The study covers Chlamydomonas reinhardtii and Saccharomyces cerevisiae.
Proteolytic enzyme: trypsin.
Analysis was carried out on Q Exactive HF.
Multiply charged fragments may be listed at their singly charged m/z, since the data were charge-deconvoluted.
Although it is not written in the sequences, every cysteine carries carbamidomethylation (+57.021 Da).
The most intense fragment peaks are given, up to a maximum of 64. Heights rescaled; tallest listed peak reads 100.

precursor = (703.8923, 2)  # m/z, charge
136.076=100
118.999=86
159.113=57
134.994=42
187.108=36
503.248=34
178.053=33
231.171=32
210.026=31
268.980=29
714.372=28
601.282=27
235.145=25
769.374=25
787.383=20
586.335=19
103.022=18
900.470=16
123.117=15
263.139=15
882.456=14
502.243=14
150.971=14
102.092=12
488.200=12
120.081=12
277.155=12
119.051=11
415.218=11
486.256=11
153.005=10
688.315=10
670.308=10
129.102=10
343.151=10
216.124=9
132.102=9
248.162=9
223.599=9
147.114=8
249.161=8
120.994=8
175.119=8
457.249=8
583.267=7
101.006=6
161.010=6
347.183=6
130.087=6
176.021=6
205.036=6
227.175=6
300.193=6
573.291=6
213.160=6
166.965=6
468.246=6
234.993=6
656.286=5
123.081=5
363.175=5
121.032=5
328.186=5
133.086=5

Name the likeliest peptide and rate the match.
1. SVIDASDVILYVL (firm, 99%)

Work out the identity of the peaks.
{"y1": 132.102, "y2": 231.171, "b2": 187.108, "b3": 300.193, "b4": 415.218, "b5": 486.256, "b6": 573.291, "b7": 688.315, "b8": 787.383, "b9": 900.470, "y2-H2O": 213.160, "b5-H2O": 468.246, "b7-H2O": 670.308, "b8-H2O": 769.374, "b9-H2O": 882.456, "a2": 159.113, "int VID": 328.186, "imm. Y": 136.076}

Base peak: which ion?
The ion at m/z 136.076 is imm. Y, corresponding to the immonium ion of tyrosine.

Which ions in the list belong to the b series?
b2, b3, b4, b5, b6, b7, b8 and b9.

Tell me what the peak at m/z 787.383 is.
What appears at m/z 787.383 is b8, namely the first 8 residues (SVIDASDV), charge 1+.

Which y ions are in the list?
y1 and y2.